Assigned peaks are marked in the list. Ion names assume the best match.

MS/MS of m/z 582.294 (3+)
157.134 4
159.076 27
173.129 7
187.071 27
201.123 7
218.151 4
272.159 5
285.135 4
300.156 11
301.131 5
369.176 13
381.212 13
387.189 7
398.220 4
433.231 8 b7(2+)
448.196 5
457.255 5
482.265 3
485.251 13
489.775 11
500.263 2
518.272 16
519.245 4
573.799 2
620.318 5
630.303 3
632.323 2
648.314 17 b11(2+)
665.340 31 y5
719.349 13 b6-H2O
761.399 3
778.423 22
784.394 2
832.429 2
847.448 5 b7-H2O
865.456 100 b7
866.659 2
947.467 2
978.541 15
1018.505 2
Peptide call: DFIVFDKQSSQKM(ox)R
Confidence in the match: 30%
Close rivals: another sequence or form, probability 70%
Measured neutral mass: 1743.860 Da

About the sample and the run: The sample was taken from Mus musculus. Proteolytic enzyme: trypsin. Peptides were fragmented with HCD and the spectra were recorded on Orbitrap Exploris 480.